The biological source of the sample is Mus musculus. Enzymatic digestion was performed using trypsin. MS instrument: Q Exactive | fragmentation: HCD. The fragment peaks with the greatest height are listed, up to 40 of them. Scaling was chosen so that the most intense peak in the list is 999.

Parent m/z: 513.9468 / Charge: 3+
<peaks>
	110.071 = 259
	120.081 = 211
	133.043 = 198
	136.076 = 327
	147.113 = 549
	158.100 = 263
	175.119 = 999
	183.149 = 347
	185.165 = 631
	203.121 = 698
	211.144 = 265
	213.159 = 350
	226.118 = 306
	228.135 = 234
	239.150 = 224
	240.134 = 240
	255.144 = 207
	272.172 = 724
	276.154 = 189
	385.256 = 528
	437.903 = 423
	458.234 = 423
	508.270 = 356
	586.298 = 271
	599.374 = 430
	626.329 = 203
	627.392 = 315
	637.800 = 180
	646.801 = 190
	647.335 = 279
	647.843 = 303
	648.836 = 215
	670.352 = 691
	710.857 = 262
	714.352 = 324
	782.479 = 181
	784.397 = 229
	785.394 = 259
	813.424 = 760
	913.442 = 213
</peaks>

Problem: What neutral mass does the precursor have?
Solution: (m/z − 1.00728) × 3 = 1538.819 Da.

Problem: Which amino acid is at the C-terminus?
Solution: Arginine, R.

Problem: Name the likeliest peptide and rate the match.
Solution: VRIEGDNENKLPR (confident)

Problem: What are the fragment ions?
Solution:
b2-NH3 2+ 120.081
y1 175.119
b2-NH3 239.150
y2-NH3 255.144
y2 272.172
y3 385.256
prec-NH3 3+ 508.270
b11-NH3 2+ 626.329
y5 627.392
b6 670.352
b7 784.397
b8 913.442
Probably mixed in: VIVQQPGER (2+), giving b2 213.159, y4 458.234, y5 586.298, y6 714.352, y7 813.424